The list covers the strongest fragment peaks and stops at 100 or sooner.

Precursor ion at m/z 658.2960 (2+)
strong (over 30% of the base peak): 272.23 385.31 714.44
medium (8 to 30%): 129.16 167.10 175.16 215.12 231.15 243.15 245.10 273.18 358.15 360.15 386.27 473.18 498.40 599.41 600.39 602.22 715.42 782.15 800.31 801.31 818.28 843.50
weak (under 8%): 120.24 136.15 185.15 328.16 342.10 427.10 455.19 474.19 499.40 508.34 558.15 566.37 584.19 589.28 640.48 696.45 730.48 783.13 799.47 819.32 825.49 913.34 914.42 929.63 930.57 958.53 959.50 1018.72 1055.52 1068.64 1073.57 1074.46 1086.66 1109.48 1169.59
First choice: (pyro)-QMDDEDTLLPR
Probability: 99%
Elemental formula: C54H86N14O22S
Theoretical neutral mass: 1314.5762 Da
Error: +1.0 ppm
Matched intensity: 72%
Backbone bonds with an ion: 9 of 10
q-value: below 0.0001
Protein's organism: Mus musculus
Precursor neutral mass: 1314.577 Da
What each peak is: 175.16 is y1, 215.12 is a2, 243.15 is b2, 272.23 is y2, 358.15 is b3, 385.31 is y3, 386.27 is y3 13C, 455.19 is b4-H2O, 473.18 is b4, 474.19 is b4 13C, 498.40 is y4, 499.40 is y4 13C, 584.19 is b5-H2O, 599.41 is y5, 600.39 is y5 13C, 602.22 is b5, 696.45 is y6-H2O, 714.44 is y6, 715.42 is y6 13C, 800.31 is b7-H2O, 818.28 is b7, 819.32 is b7 13C, 825.49 is y7-H2O, 843.50 is y7, 913.34 is b8-H2O, 958.53 is y8, 959.50 is y8 13C, 1055.52 is y9-H2O, 1073.57 is y9, 1074.46 is y9 13C

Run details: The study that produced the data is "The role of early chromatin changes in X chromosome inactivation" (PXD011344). This sample is of Mus musculus origin. Experimental condition: strain: TX1072 female embryonic stem cell line or derived clone; material: embryonic stem cell nuclear extract; extract: anti-FLAG immunoprecipitation, on-bead digest. For digestion, trypsin was used. For these measurements the instrument was Orbitrap Fusion and fragmentation was done by HCD. Expect fragment mass errors of up to 0.5 m/z.